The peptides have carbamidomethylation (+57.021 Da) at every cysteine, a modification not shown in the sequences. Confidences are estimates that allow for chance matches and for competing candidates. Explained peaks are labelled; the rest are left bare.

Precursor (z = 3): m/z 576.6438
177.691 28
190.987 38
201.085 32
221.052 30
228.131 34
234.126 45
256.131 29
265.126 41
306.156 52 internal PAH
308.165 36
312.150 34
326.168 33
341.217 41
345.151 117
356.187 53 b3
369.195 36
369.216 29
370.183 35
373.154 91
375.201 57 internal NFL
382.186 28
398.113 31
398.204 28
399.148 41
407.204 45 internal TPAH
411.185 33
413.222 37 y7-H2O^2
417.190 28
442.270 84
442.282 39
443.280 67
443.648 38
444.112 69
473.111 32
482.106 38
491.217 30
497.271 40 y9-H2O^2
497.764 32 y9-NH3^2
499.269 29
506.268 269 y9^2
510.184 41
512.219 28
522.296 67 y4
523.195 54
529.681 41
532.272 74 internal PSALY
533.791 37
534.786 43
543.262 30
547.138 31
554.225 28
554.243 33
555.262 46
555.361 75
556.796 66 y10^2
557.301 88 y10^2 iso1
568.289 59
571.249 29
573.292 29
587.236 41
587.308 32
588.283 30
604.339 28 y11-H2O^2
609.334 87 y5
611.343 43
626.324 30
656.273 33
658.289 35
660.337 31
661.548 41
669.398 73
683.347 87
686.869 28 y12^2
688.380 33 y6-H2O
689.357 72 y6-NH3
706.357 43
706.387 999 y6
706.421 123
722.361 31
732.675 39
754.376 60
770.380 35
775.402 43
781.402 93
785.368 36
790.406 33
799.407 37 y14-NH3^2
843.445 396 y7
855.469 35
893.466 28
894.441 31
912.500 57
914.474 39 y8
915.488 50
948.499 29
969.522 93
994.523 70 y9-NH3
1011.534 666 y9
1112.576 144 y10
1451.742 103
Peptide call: IQNFLTPAHPSALYR, 99%
Modifications: none
Formula: C80H122N22O21
Monoisotopic mass: 1726.9155 Da
Cleavages seen: 8 of 14
Measured neutral mass: 1726.910 Da

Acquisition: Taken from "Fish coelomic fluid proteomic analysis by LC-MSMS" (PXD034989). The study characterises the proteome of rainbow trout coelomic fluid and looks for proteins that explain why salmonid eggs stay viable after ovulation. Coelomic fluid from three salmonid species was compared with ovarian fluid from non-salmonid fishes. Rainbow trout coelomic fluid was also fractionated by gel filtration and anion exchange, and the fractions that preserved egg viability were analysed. The protein sample was treated with trypsin for digestion. The instrument used was timsTOF Pro.